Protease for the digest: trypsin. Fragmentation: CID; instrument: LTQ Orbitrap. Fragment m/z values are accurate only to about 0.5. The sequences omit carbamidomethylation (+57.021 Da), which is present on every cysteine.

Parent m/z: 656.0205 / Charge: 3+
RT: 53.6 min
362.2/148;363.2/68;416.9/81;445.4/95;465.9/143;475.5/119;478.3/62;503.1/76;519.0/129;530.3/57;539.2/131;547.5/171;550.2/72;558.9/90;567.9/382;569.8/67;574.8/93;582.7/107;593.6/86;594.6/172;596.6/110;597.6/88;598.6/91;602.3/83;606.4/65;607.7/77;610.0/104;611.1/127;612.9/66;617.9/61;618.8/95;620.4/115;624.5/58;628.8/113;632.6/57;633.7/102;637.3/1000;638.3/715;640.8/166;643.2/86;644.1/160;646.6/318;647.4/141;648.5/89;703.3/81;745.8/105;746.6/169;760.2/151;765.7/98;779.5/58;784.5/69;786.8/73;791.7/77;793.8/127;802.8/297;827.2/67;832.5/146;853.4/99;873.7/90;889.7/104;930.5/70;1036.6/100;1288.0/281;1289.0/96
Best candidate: HTTSLYGIGFGPFIITNK, very strong
PTMs: none; Formula: C93H140N22O25; Calculated monoisotopic mass: 1965.0360 Da; Error: +1.9 ppm; Explained intensity: 32%; Backbone bonds with an ion: 9 of 17; Precursor neutral mass: 1965.040 Da; Cleavage: one end was not made by the enzyme
Fragment assignments: 362.2 (y3); 416.9 (y7++); 445.4 (y8++); 465.9 (b9++); 475.5 (y4); 519.0 (y9++); 530.3 (b10-H2O++); 539.2 (b10++); 547.5 (y10++); 558.9 (b11-H2O++); 567.9 (b11++); 632.6 (y12++); 703.3 (b6); 746.6 (b14++); 760.2 (b7); 802.8 (b15++); 832.5 (y7); 853.4 (b16++); 889.7 (y8); 930.5 (b9); 1036.6 (y9)